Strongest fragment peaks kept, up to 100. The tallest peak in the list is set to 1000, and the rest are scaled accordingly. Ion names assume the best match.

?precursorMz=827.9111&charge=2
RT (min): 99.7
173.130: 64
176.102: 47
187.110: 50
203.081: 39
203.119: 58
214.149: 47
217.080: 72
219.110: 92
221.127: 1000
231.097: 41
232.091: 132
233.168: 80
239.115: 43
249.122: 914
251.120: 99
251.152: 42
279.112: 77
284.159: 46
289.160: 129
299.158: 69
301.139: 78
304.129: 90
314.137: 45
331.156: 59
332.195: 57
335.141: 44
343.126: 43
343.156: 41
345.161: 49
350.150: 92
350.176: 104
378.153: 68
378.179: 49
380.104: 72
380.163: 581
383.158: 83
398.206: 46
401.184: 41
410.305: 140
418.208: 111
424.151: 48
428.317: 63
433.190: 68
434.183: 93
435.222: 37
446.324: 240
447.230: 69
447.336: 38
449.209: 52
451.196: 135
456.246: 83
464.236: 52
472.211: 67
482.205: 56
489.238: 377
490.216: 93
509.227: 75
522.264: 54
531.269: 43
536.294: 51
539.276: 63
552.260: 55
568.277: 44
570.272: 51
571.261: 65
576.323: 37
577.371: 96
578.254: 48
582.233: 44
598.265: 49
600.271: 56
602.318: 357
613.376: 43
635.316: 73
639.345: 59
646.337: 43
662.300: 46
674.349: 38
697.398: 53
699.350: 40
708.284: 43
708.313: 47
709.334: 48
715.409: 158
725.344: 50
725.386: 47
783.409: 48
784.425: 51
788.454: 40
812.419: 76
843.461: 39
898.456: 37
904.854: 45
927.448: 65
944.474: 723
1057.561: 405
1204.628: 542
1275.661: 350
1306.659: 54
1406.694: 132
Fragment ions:
  289.160 y2
  418.208 y3
  489.238 y4
  602.318 y5
  715.409 y6
  944.474 y8
  1057.561 y9
  1204.628 y10
  1275.661 y11
  1406.694 y12
  249.122 b2
  380.163 b3
  451.196 b4
  598.265 b5
  472.211 y4-NH3
  697.398 y6-H2O
  812.419 y7-NH3
  927.448 y8-NH3
  464.236 y8-NH3++
  433.190 b4-H2O
  221.127 a2
  570.272 a5
  219.110 int. AF
  251.120 int. FM-CO
  279.112 int. FM
  332.195 int. AFL
  350.150 int. FMA
  456.246 int. LDNL
Call: TFMAFLDNLLAENR
Match probability: 99%
Modified residues: none
Calculated mass: 1653.8185 Da
Precursor error: -6.5 ppm
Intensity explained: 62%
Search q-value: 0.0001
Measured neutral mass: 1653.808 Da
Stretches of unproven order: T1-F2, D7-N8, N13-R14

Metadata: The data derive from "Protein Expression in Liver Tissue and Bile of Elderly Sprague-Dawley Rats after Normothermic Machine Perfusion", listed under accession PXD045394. Species of origin: Rattus norvegicus. Sample details: strain: Sprague-Dawley; material: liver tissue. Proteins were subjected to digestion with trypsin. The instrument was impact II.